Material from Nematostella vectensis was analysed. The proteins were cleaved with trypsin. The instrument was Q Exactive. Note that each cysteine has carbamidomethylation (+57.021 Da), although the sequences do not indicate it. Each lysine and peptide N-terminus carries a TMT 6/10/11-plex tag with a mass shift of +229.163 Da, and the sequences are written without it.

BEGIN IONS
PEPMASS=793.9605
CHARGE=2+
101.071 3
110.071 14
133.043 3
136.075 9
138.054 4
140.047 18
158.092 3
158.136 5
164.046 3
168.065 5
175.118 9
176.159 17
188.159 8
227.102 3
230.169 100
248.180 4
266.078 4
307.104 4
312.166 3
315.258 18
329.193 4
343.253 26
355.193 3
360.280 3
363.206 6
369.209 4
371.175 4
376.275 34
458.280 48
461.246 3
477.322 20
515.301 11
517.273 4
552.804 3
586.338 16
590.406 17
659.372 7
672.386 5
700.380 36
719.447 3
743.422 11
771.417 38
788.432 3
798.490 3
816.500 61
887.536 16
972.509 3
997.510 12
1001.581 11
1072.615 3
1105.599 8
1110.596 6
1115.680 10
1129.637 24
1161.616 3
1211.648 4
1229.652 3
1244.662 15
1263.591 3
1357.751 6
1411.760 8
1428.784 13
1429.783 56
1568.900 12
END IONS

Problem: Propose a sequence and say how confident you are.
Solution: IDGANAPELTK (confidence 99%)

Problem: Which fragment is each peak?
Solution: 376.275 y(1), 477.322 y(2), 590.406 y(3), 719.447 y(4), 816.500 y(5), 887.536 y(6), 1001.581 y(7), 1072.615 y(8), 1129.637 y(9), 1244.662 y(10), 343.253 b(1), 458.280 b(2), 515.301 b(3), 586.338 b(4), 700.380 b(5), 771.417 b(6), 997.510 b(8), 1110.596 b(9), 1211.648 b(10), 798.490 y(5)-H2O, 315.258 a(1), 672.386 a(5), 743.422 a(6), 227.102 internal PE, 230.169 tag ion

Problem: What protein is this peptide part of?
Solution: Thioredoxin domain-containing protein (NEMVEDRAFT_v1g89807, A7RQK5), residues 68 to 78.

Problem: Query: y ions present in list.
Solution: y1, y2, y3, y4, y5, y6, y7, y8, y9 and y10.

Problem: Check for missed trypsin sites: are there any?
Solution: None present.